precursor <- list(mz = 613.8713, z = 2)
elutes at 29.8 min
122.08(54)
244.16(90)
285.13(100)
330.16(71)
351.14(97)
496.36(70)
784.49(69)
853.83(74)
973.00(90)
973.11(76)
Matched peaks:
mz,ion
244.16,y2
784.49,y7
330.16,b3
Match: LTDLNLVTIPK
Reliability: probable, 90%
Other possibilities: none found
PTMs: none
Molecular formula: C56H99N13O17
Monoisotopic mass: 1225.7282 Da
Mass error: -0.1 ppm
Source protein: ornithine decarboxylase (SS50377_14207, V6LPI9)
Protein's organism: Spironucleus salmonicida
Measured neutral mass: 1225.728 Da

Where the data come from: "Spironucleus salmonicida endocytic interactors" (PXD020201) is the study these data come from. Sample source (organism): Spironucleus salmonicida. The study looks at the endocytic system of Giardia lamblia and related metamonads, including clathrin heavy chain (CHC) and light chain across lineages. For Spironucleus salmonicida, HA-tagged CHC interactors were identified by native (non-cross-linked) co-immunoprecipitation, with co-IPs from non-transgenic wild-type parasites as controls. Native anti-HA co-immunoprecipitation from wild-type and HA-CHC transgenic S. salmonicida trophozoites without cross-linking; SDS-PAGE, Instant blue staining, in-gel trypsin digestion; label-free LC-MS/MS on Orbitrap Fusion Lumos; Scaffold spectral-count filtering. Enzyme: trypsin. Instrument used: Orbitrap Fusion Lumos.